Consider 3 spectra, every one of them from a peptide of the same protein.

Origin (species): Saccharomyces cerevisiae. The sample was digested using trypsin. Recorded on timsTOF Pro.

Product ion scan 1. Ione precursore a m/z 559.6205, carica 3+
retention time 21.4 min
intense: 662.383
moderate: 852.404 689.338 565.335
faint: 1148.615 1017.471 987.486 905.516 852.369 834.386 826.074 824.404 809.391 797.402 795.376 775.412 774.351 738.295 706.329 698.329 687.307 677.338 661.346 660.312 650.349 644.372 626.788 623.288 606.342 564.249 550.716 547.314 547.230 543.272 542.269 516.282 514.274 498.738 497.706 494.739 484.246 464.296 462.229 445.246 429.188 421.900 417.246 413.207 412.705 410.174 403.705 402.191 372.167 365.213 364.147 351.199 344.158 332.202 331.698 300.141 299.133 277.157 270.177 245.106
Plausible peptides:
1. GFSHLFYYPTVFAK	confident, 99%
Peak labels: y6^2 = 331.698, y3 = 365.213, internal-FSH = 372.167, b4 = 429.188, internal-PTVF = 445.246, y4 = 464.296, a5 = 514.274, internal-PTVFA = 516.282, b5 = 542.269, y5-H2O = 547.314, y5 = 565.335, y6-H2O = 644.372, a6 = 661.346, y6 = 662.383, b6 = 689.338, a7 = 824.404, b7-H2O = 834.386, b7 = 852.404

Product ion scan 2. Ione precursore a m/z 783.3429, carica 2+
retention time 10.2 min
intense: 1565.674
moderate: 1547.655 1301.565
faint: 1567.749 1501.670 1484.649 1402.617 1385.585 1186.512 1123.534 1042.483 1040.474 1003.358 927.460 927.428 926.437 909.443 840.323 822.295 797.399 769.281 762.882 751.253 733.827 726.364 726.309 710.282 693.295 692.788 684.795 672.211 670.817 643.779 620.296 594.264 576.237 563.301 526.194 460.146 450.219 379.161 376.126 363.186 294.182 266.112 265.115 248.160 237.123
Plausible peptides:
1. YTNM(ox)NEAYLSDTK	confident, 99%
Peak labels: a2 = 237.123, y2 = 248.160, b2 = 265.115, y3 = 363.186, internal-NM(ox)N = 376.126, b3 = 379.161, y4 = 450.219, b4 = 526.194, y5 = 563.301, b5-CH4SO = 576.237, y10^2 = 594.264, y12-NH3^2 = 693.295, y6 = 726.364, b6 = 769.281, y7 = 797.399, b7-H2O = 822.295, b7 = 840.323, y8 = 926.437, y9 = 1040.474, y11 = 1301.565, y12-NH3 = 1385.585, y12 = 1402.617, precursor = 1565.674

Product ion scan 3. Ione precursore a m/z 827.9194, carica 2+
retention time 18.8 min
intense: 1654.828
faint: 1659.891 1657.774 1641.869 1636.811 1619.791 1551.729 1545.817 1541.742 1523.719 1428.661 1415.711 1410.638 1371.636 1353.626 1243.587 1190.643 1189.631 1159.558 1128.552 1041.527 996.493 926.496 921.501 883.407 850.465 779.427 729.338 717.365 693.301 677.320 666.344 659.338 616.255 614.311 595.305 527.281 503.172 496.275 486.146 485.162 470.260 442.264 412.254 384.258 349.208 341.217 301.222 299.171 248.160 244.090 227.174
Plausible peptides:
1. LLGQDSDPGLYFTTK	confident, 99%
Peak labels: b2 = 227.174, y2 = 248.160, internal-LGQ = 299.171, y3 = 349.208, a4 = 384.258, b4 = 412.254, y4 = 496.275, b5 = 527.281, b6 = 614.311, y5 = 659.338, y12-H2O^2 = 677.320, b7 = 729.338, b9 = 883.407, y8 = 926.496, b10 = 996.493, y9 = 1041.527, y10 = 1128.552, b11 = 1159.558, y11 = 1243.587, y12-H2O = 1353.626, y12 = 1371.636, y13-H2O = 1410.638, y13 = 1428.661, y14-H2O = 1523.719, y14 = 1541.742, precursor = 1654.828

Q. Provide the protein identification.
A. Dipeptidyl aminopeptidase A (STE13, P33894).

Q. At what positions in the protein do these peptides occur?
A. LLGQDSDPGLYFTTK (191-205), YTNMNEAYLSDTK (389-401), GFSHLFYYPTVFAK (520-533).

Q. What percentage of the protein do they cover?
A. In residues: 42 of 931, or 5%.